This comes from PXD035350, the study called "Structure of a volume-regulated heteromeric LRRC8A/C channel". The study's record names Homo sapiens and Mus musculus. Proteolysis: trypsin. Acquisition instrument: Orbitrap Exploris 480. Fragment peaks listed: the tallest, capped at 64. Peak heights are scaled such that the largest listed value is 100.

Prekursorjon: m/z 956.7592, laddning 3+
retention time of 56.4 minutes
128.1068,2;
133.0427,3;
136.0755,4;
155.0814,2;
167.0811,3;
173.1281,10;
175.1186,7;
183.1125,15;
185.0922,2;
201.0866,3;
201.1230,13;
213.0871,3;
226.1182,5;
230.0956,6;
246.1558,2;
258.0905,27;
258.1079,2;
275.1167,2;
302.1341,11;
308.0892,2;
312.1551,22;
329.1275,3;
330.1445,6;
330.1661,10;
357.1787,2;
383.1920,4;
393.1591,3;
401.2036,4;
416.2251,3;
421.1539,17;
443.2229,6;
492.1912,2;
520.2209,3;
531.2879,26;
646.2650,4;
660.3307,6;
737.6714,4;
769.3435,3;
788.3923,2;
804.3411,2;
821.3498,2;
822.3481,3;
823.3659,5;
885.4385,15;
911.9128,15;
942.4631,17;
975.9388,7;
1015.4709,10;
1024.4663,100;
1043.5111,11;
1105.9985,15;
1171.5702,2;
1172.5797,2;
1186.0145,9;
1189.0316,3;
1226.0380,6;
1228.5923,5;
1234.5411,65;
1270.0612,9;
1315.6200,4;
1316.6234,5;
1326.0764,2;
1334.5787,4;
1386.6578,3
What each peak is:
imm C(cam)	133.0427
imm Y	136.0755
PG internal	155.0814
PS-H2O internal	167.0811
a2+	173.1281
y1+	175.1186
b2-H2O+	183.1125
PS internal	185.0922
EA internal	201.0866
b2+	201.1230
PQ internal	226.1182
PC[Carbamidomethyl]-CO internal	230.0956
y2+	246.1558
PC[Carbamidomethyl] internal	258.0905
QE internal	258.1079
TEA internal	302.1341
b3-H2O+	312.1551
APC[Carbamidomethyl] internal	329.1275
b3+	330.1661
APST internal	357.1787
b4-H2O+	383.1920
b4+	401.2036
y4-H2O+	416.2251
PC[Carbamidomethyl]Y internal	421.1539
y8++	443.2229
APC[Carbamidomethyl]Y internal	492.1912
y5+	531.2879
PC[Carbamidomethyl]YPGA internal	646.2650
y6+	660.3307
y15++	769.3435
y7+	788.3923
b7+	821.3498
y8+	885.4385
y18++	911.9128
y9+	942.4631
y20++	975.9388
y21-H2O++	1015.4709
y21++	1024.4663
y10+	1043.5111
y22++	1105.9985
y11+	1171.5702
y11+ isotope	1172.5797
y23++	1186.0145
y24-NH3++	1226.0380
y12+	1228.5923
y24++	1234.5411
y25++	1270.0612
y13+	1315.6200
y13+ isotope	1316.6234
y26-NH3++	1326.0764
y26++	1334.5787
y14+	1386.6578
Best match: VTEAPC[Carbamidomethyl]YPGAPSTEASGQTGPQEPTSAR + a sodium ion in place of a proton (+21.982 Da) (site open)
Probability correct: 90%
Also possible: none
Source protein: Alpha-taxilin (TXLNA, P40222) | Taxon: Homo sapiens